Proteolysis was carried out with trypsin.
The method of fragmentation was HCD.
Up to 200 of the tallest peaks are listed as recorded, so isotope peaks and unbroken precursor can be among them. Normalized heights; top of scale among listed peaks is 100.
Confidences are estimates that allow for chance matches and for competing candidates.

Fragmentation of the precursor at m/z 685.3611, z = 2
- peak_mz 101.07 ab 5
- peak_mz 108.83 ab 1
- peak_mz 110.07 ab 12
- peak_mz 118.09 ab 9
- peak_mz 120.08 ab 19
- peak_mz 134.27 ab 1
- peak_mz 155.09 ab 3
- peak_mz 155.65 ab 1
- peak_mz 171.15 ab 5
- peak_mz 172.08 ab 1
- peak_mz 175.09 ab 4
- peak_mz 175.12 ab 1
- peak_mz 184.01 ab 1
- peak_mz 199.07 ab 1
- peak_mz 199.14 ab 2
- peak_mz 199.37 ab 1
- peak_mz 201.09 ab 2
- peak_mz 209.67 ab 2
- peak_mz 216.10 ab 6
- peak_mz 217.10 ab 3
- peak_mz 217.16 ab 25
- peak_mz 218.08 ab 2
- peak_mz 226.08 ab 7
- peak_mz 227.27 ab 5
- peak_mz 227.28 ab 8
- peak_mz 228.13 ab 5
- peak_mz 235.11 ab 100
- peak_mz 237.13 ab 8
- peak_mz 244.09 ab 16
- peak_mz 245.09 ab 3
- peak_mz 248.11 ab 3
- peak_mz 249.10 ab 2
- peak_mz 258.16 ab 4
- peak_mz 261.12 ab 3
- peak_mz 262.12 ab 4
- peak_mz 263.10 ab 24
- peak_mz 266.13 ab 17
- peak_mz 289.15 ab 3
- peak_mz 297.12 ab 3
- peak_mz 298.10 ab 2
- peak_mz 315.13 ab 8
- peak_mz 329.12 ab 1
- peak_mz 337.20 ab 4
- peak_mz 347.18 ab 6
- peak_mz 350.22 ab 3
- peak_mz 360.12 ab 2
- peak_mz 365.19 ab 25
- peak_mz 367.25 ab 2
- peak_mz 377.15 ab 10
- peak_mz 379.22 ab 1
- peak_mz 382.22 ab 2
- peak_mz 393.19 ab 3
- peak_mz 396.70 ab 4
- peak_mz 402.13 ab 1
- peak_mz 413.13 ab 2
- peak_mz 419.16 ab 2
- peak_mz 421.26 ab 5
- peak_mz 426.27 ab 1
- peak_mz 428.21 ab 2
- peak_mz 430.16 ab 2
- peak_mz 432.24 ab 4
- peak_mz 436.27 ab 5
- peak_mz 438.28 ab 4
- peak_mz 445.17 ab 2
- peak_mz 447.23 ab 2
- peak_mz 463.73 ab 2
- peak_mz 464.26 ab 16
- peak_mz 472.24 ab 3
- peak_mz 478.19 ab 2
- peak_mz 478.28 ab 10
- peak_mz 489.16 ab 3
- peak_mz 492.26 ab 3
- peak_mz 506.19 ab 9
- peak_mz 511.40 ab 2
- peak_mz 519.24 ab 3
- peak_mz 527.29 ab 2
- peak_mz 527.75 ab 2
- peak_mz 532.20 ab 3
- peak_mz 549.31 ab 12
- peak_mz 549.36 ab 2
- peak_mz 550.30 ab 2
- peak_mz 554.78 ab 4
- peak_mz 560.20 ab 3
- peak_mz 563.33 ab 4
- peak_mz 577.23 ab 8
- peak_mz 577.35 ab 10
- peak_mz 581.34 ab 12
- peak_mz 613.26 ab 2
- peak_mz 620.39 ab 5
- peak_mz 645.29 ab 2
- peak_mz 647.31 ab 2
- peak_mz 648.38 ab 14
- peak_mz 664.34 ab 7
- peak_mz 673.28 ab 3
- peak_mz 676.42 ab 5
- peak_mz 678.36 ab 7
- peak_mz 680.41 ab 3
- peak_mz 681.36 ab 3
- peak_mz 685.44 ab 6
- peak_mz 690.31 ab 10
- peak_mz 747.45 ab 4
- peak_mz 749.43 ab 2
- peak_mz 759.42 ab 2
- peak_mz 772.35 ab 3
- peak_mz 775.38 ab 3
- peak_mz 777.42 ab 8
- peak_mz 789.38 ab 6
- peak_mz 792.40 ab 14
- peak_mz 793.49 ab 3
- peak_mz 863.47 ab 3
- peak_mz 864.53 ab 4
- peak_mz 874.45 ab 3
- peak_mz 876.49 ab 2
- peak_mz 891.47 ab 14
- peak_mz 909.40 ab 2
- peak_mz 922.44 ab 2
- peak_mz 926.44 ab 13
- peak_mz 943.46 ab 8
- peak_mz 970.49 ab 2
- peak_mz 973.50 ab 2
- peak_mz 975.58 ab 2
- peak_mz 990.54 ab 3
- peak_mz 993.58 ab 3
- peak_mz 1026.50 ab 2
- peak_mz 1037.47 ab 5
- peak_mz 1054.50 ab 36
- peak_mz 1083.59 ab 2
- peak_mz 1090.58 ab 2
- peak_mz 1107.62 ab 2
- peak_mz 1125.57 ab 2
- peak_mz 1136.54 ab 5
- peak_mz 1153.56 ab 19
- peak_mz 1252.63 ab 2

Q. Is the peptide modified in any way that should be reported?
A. No.

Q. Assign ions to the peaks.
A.
m/z 118.09: y1
m/z 217.16: y2
m/z 581.34: y5
m/z 680.41: y6
m/z 793.49: y7
m/z 864.53: y8
m/z 993.58: y9
m/z 1107.62: y10
m/z 263.10: b2
m/z 377.15: b3
m/z 506.19: b4
m/z 577.23: b5
m/z 690.31: b6
m/z 789.38: b7
m/z 926.44: b8
m/z 463.73: b8 2+
m/z 1054.50: b9
m/z 527.75: b9 2+
m/z 1153.56: b10
m/z 1252.63: b11
m/z 199.14: y2-H2O
m/z 426.27: y4-H2O
m/z 245.09: b2-H2O
m/z 360.12: b3-NH3
m/z 489.16: b4-NH3
m/z 560.20: b5-NH3
m/z 673.28: b6-NH3
m/z 772.35: b7-NH3
m/z 1037.47: b9-NH3
m/z 519.24: b9-NH3 2+
m/z 1136.54: b10-NH3
m/z 235.11: a2
m/z 478.19: a4
m/z 1026.50: a9
m/z 1125.57: a10
m/z 201.09: internal EA
m/z 216.10: internal NE-CO
m/z 226.08: internal NE-H2O
m/z 228.13: internal QV
m/z 237.13: internal VH
m/z 244.09: internal NE
m/z 262.12: internal FN
m/z 266.13: internal HQ
m/z 297.12: internal NEA-H2O
m/z 315.13: internal NEA
m/z 350.22: internal LVH
m/z 365.19: internal VHQ
m/z 421.26: internal ALVH
m/z 428.21: internal NEAL
m/z 464.26: internal VHQV
m/z 478.28: internal LVHQ
m/z 101.07: immonium Q
m/z 110.07: immonium H
m/z 120.08: immonium F

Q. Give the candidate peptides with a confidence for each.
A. DFNEALVHQVVV 0.99

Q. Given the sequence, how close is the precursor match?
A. The calculated m/z equals 685.3592; accordingly, the error equals +2.8 ppm.

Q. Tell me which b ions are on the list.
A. b2, b3, b4, b5, b6, b7, b8, b9, b10 and b11.

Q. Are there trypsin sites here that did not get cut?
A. No missed cleavages.

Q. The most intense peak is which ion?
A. The identity of the m/z 235.11 peak is a2: the first 2 residues (DF), charge 1+, minus CO.